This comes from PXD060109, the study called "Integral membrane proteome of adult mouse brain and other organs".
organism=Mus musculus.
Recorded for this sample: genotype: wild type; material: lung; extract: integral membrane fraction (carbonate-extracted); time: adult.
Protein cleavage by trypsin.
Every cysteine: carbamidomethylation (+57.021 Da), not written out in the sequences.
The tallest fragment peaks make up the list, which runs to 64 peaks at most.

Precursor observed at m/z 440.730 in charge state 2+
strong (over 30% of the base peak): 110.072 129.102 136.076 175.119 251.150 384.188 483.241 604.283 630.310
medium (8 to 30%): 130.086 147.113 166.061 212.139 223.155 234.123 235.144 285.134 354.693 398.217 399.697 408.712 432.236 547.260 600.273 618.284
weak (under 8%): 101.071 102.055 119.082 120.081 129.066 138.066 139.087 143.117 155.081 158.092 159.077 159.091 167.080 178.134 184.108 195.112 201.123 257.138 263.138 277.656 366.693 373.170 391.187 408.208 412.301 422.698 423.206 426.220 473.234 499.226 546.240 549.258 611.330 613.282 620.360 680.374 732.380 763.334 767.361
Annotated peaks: 175.119 -> y1 +R, 426.220 -> y3 +HN, 483.241 -> y4 +G, 630.310 -> y5 +F, 767.361 -> y6 +H, 384.188 -> y6++, 251.150 -> b2 +LH, 398.217 -> b3 +F, 158.092 -> y1-NH3, 408.208 -> y3-H2O, 613.282 -> y5-NH3, 223.155 -> a2, 110.072 -> imm(H), 120.081 -> imm(F)
Putative peptide: LHFGHNR
Match probability: 99%
Chemical formula: C39H57N15O9
Calculated mass: 879.4464 Da
Explained intensity: 40%
Bonds covered: 5 of 6
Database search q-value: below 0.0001
Organism: Mus musculus
Neutral mass: 879.445 Da
Order not fixed by the main ion series: H5-N6